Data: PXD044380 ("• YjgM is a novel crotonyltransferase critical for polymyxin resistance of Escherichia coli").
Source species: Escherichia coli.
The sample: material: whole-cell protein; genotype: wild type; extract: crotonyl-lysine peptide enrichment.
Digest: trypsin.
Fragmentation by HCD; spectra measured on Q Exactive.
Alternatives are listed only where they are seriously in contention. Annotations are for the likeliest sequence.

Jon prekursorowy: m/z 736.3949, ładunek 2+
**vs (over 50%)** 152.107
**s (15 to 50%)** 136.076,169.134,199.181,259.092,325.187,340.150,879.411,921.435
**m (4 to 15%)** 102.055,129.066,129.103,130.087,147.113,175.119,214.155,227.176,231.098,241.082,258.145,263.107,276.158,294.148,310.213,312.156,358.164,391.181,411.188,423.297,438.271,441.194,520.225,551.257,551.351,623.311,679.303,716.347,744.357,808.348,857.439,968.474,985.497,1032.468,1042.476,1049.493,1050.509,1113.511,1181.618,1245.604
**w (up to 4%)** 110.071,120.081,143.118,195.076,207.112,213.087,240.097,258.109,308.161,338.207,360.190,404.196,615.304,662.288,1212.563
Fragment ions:
147.113  y(1) +K
294.148  y(2) +M[Oxidation]
551.257  y(4) +EQ
679.303  y(5) +Q
808.348  y(6) +E
921.435  y(7) +L
1049.493  y(8) +Q
1245.604  y(9) +K[Crotonyl]
623.311  y(9)^2
227.176  b(2) +II
423.297  b(3) +K[Crotonyl]
551.351  b(4) +Q
129.103  y(1)-H2O
130.087  y(1)-NH3
404.196  y(3)-H2O
662.288  y(5)-NH3
744.357  y(6)-CH4SO
857.439  y(7)-CH4SO
985.497  y(8)-CH4SO
1032.468  y(8)-NH3
1181.618  y(9)-CH4SO
199.181  a(2)
438.271  internal IK[Crotonyl]Q
102.055  imm E
Candidate peptides: {"IIK[Crotonyl]QLEQEQM[Oxidation]K": "fairly confident"}
Modified residues: crotonylation on K3 and oxidation on M10
Chemical formula: C64H110N16O21S
Precursor error: +0.0 ppm
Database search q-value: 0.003
Source protein: Large ribosomal subunit protein bL19 (rplS, P0A7K8)
Cleavage: one end was not made by the enzyme